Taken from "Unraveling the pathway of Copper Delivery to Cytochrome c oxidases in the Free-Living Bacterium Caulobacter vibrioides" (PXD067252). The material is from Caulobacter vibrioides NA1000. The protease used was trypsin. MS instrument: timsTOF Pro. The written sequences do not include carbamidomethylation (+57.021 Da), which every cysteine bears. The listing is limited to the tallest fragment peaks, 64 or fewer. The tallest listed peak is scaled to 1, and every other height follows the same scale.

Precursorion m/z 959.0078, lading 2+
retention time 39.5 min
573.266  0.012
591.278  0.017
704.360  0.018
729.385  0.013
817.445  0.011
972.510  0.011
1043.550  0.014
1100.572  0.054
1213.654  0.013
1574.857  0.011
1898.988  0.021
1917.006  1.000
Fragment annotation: 573.266 -> b_6-18 | 591.278 -> b_6 | 704.360 -> b_7 | 729.385 -> y_6 | 817.445 -> b_8 | 972.510 -> y_8 | 1043.550 -> y_9 | 1100.572 -> y_10 | 1213.654 -> y_11 | 1574.857 -> y_14 | 1917.006 -> precursor
What it could be: {"GGLDTFLLGAKDEQLSPR": "90%"}
Modified residues: none; Elemental formula: C84H137N23O28; Calculated monoisotopic mass: 1916.0003 Da; Precursor error: +0.4 ppm; Share of listed intensity explained: 98%; Cleavages seen: 7 of 17; Species: Caulobacter vibrioides; Precursor neutral mass: 1916.001 Da; Order not shown by the fragments: G1-D4, T5-F6, K11-D12, E13-R18